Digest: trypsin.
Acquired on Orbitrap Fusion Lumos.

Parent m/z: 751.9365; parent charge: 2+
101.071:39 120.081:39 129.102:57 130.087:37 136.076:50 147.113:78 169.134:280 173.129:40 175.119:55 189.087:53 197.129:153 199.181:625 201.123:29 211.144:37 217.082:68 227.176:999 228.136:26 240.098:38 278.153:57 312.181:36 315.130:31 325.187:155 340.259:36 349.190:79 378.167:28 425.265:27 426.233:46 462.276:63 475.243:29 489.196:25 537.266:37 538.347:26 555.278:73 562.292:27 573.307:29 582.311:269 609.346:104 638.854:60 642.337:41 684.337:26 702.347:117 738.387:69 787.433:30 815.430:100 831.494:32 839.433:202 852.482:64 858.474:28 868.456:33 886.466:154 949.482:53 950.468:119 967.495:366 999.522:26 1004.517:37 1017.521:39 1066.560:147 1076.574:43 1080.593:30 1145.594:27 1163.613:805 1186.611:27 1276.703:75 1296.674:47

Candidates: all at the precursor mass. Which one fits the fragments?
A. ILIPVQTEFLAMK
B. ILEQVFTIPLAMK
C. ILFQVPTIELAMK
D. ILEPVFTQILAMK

Candidate A. Tally of matched b and y ions: 15 for A, 7 for B, 7 for C and 7 for D.

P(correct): 0.99
Peak annotations: 101.07 immonium Q, 120.08 immonium F, 129.10 y1-H2O, 130.09 y1-NH3, 147.11 y1, 169.13 internal-PV-CO, 197.13 internal-PV, 199.18 a2, 211.14 internal-IP, 227.18 b2, 228.14 internal-VQ, 278.15 y2, 325.19 internal-PVQ, 340.26 b3, 349.19 y3, 378.17 internal-TEF, 426.23 internal-PVQT, 462.28 y4, 475.24 y8-H2O^2, 555.28 internal-PVQTE, 573.31 y10-H2O^2, 582.31 y10^2, 609.35 y5, 638.85 y11^2, 702.35 internal-PVQTEF, 738.39 y6, 839.43 y7, 949.48 y8-H2O, 950.47 y8-NH3, 967.50 y8, 1066.56 y9, 1145.59 y10-H2O, 1163.61 y10, 1276.70 y11